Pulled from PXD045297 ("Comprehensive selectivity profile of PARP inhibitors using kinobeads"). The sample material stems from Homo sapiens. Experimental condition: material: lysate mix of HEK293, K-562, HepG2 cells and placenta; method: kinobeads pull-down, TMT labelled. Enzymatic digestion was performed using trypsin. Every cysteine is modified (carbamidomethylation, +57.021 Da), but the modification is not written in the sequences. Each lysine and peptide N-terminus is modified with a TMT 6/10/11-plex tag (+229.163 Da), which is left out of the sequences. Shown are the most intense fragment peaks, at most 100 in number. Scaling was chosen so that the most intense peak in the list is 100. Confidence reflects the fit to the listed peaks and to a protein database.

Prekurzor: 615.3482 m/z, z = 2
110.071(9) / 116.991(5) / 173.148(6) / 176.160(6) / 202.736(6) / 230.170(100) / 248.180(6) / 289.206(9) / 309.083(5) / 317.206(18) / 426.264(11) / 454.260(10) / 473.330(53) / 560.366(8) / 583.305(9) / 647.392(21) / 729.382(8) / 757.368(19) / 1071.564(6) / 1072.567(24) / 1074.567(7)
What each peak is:
- 473.330: y2
- 560.366: y3
- 647.392: y4
- 317.206: b1
- 454.260: b2
- 583.305: b3
- 757.368: b5
- 289.206: a1
- 426.264: a2
- 110.071: imm(H)
- 230.170: intact tag
Proposed peptide: SHESSPK, 0.98
Mods: only the fixed ones
Calculated monoisotopic mass: 1228.6817 Da
Matched intensity: 77%
Protein match: Phosphatidylinositol 5-phosphate 4-kinase type-2 beta (PIP4K2B, P78356)
Location: 353-359
Neutral mass: 1228.682 Da